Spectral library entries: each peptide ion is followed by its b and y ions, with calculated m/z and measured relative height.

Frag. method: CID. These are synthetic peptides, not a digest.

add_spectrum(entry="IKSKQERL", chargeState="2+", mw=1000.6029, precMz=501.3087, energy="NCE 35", peaks=[(242.186, 17.0, "b2"), (288.203, 6.0, "y2"), (329.218, 4.0, "b3"), (380.719, 10.0, "y6^2"), (417.246, 5.0, "y3"), (435.761, 21.0, "b7^2"), (444.767, 93.0, "y7^2"), (457.313, 5.0, "b4"), (545.304, 18.0, "y4"), (585.372, 1.0, "b5"), (673.399, 16.0, "y5"), (714.414, 3.0, "b6"), (760.431, 100.0, "y6"), (888.526, 2.0, "y7")])

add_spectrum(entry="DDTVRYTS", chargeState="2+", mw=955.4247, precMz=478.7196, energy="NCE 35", peaks=[(207.098, 7.0, "y2"), (231.061, 19.0, "b2"), (332.109, 22.0, "b3"), (363.693, 14.0, "y6^2"), (370.161, 15.0, "y3"), (375.674, 2.0, "b6^2"), (421.206, 11.0, "y7^2"), (426.198, 100.0, "b7^2"), (431.177, 21.0, "b4"), (526.262, 51.0, "y4"), (587.278, 21.0, "b5"), (625.330, 32.0, "y5"), (726.378, 41.0, "y6"), (750.342, 17.0, "b6"), (851.389, 56.0, "b7")])

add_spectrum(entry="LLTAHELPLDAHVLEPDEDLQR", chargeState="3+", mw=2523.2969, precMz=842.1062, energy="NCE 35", peaks=[(328.223, 2.0, "b3"), (416.262, 11.0, "y3"), (531.289, 6.0, "y4"), (536.319, 6.0, "b5"), (552.308, 4.0, "b10^2"), (587.827, 2.0, "b11^2"), (656.356, 74.0, "b12^2"), (660.331, 17.0, "y5"), (665.362, 13.0, "b6"), (675.836, 4.0, "y11^2"), (705.891, 77.0, "b13^2"), (711.355, 41.0, "y12^2"), (762.433, 40.0, "b14^2"), (768.868, 2.0, "y13^2"), (775.358, 4.0, "y6"), (778.446, 23.0, "b7"), (825.410, 5.0, "y14^2"), (826.954, 93.0, "b15^2"), (872.411, 100.0, "y7"), (873.936, 58.0, "y15^2"), (875.499, 13.0, "b8"), (930.479, 14.0, "y16^2"), (932.994, 8.0, "b17^2"), (988.583, 8.0, "b9"), (995.000, 18.0, "y17^2"), (997.515, 4.0, "b18^2"), (1001.453, 42.0, "y8"), (1055.029, 8.0, "b19^2"), (1063.529, 24.0, "y18^2"), (1099.048, 5.0, "y19^2"), (1103.609, 35.0, "b10"), (1111.571, 1.0, "b20^2"), (1114.537, 88.0, "y9"), (1149.572, 12.0, "y20^2"), (1174.647, 26.0, "b11"), (1175.600, 21.0, "b21^2"), (1213.606, 25.0, "y10"), (1311.706, 2.0, "b12"), (1350.665, 1.0, "y11"), (1421.702, 1.0, "y12"), (1652.901, 1.0, "b15")])

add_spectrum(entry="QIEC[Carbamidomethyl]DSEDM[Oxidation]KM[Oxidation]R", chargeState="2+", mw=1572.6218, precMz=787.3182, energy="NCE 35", peaks=[(597.285, 100.0, "y4"), (646.250, 16.7, "b5"), (666.747, 100.0, "y10^2"), (712.312, 33.3, "y5"), (733.282, 33.3, "b6"), (928.386, 100.0, "y7"), (977.352, 50.0, "b8"), (1203.444, 33.3, "y9")])

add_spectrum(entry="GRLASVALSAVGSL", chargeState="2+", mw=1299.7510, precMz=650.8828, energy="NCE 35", peaks=[(219.134, 5.6, "y2"), (276.155, 9.0, "y3"), (328.198, 2.2, "b7^2"), (375.224, 11.2, "y4"), (384.740, 1.1, "b8^2"), (398.251, 12.4, "b4"), (428.256, 5.6, "b9^2"), (446.261, 11.2, "y5"), (463.775, 10.1, "b10^2"), (485.283, 7.9, "b5"), (513.309, 27.0, "b11^2"), (533.293, 30.3, "y6"), (541.819, 18.0, "b12^2"), (584.352, 56.2, "b6"), (585.336, 100.0, "b13^2"), (622.372, 6.7, "y13^2"), (717.414, 14.6, "y8"), (768.473, 34.8, "b8"), (816.483, 3.4, "y9"), (855.505, 16.9, "b9"), (903.515, 5.6, "y10"), (926.542, 36.0, "b10"), (974.552, 1.1, "y11"), (1025.610, 42.7, "b11"), (1082.632, 15.7, "b12"), (1087.636, 1.1, "y12"), (1169.664, 2.2, "b13")])

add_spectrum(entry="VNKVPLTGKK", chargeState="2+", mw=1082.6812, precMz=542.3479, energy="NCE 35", peaks=[(214.119, 5.0, "b2"), (332.229, 2.0, "y3"), (342.214, 16.0, "b3"), (371.745, 1.0, "y7^2"), (405.248, 1.0, "b8^2"), (433.277, 4.0, "y4"), (435.792, 18.0, "y8^2"), (441.282, 51.0, "b4"), (469.295, 2.0, "b9^2"), (492.814, 27.0, "y9^2"), (643.414, 100.0, "y6"), (651.419, 2.0, "b6"), (742.482, 37.0, "y7"), (752.466, 2.0, "b7"), (870.577, 14.0, "y8"), (937.583, 8.0, "b9")])

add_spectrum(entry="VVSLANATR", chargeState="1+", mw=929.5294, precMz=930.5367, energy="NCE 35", peaks=[(276.167, 3.2, "y2"), (286.176, 15.8, "b3"), (347.204, 24.2, "y3"), (399.260, 17.9, "b4"), (461.247, 18.9, "y4"), (470.297, 40.0, "b5"), (532.284, 45.3, "y5"), (584.340, 30.5, "b6"), (645.368, 80.0, "y6"), (655.377, 100.0, "b7"), (732.400, 38.9, "y7"), (756.425, 30.5, "b8"), (831.468, 18.9, "y8")])

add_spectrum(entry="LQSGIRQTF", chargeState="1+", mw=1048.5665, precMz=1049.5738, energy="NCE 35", peaks=[(329.182, 1.7, "b3"), (386.203, 3.4, "b4"), (395.193, 1.7, "y3"), (499.287, 12.1, "b5"), (551.294, 13.8, "y4"), (655.389, 100.0, "b6"), (664.378, 3.4, "y5"), (721.399, 19.0, "y6"), (783.447, 31.0, "b7"), (808.431, 22.4, "y7"), (884.495, 60.4, "b8"), (936.490, 6.9, "y8")])

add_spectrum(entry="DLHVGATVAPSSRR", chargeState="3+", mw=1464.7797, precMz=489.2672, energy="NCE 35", peaks=[(175.119, 1.3, "y1"), (209.630, 2.6, "y3^2"), (301.672, 7.8, "y5^2"), (337.191, 3.9, "y6^2"), (366.177, 23.4, "b3"), (386.725, 1.3, "y7^2"), (432.732, 1.3, "b9^2"), (437.249, 5.2, "y8^2"), (465.246, 11.7, "b4"), (472.767, 5.2, "y9^2"), (501.278, 100.0, "y10^2"), (550.812, 64.9, "y11^2"), (602.337, 6.5, "y5"), (619.342, 19.5, "y12^2"), (646.341, 1.3, "b13^2"), (864.457, 1.3, "b9")])

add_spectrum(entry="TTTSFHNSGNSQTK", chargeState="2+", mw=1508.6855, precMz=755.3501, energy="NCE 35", peaks=[(248.160, 4.0, "y2"), (376.219, 2.0, "y3"), (391.182, 1.0, "b4"), (463.251, 11.0, "y4"), (467.207, 2.0, "b9^2"), (486.728, 17.0, "y9^2"), (538.251, 3.0, "b5"), (560.263, 9.0, "y10^2"), (567.744, 2.0, "b11^2"), (577.294, 8.0, "y5"), (603.779, 27.0, "y11^2"), (631.773, 3.0, "b12^2"), (634.315, 22.0, "y6"), (654.302, 50.0, "y12^2"), (675.310, 31.0, "b6"), (682.297, 5.0, "b13^2"), (704.826, 11.0, "y13^2"), (721.348, 40.0, "y7"), (789.353, 20.0, "b7"), (835.390, 78.0, "y8"), (876.385, 10.0, "b8"), (933.406, 4.0, "b9"), (972.449, 100.0, "y9"), (1047.449, 13.0, "b10"), (1119.518, 23.0, "y10"), (1134.481, 6.0, "b11"), (1206.550, 15.0, "y11"), (1262.540, 16.0, "b12"), (1307.597, 8.0, "y12"), (1363.587, 8.0, "b13")])

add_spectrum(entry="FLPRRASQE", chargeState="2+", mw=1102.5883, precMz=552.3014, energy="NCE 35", peaks=[(257.660, 6.7, "b4^2"), (261.160, 20.0, "b2"), (276.119, 6.7, "y2"), (335.711, 16.7, "b5^2"), (358.213, 16.7, "b3"), (371.230, 10.0, "b6^2"), (414.746, 40.0, "b7^2"), (422.225, 93.3, "y7^2"), (434.188, 3.3, "y4"), (478.767, 100.0, "y8^2"), (514.314, 16.7, "b4"), (590.289, 23.3, "y5"), (670.415, 10.0, "b5"), (746.390, 6.7, "y6"), (828.484, 13.3, "b7"), (843.443, 16.7, "y7"), (956.527, 3.3, "y8")])

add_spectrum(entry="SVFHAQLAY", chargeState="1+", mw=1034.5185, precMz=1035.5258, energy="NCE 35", peaks=[(471.235, 8.0, "b4"), (542.272, 22.0, "b5"), (670.331, 37.0, "b6"), (702.357, 10.0, "y6"), (783.415, 74.0, "b7"), (849.425, 11.0, "y7"), (854.452, 100.0, "b8")])

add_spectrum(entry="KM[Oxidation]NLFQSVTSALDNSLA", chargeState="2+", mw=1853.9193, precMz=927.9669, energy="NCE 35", peaks=[(503.265, 13.6, "b4"), (519.241, 18.2, "y5"), (632.325, 27.3, "y6"), (650.333, 36.4, "b5"), (668.850, 36.4, "b12^2"), (703.362, 18.2, "y7"), (726.364, 27.3, "b13^2"), (778.392, 68.2, "b6"), (783.385, 59.1, "b14^2"), (790.394, 36.4, "y8"), (826.901, 90.9, "b15^2"), (865.424, 77.3, "b7"), (883.443, 72.7, "b16^2"), (891.442, 63.6, "y9"), (964.492, 100.0, "b8"), (990.510, 9.1, "y10"), (1065.540, 59.1, "b9"), (1077.542, 22.7, "y11"), (1152.572, 36.4, "b10"), (1205.601, 22.7, "y12"), (1223.609, 54.5, "b11"), (1336.693, 63.6, "b12"), (1352.669, 27.3, "y13"), (1451.720, 22.7, "b13"), (1465.753, 9.1, "y14")])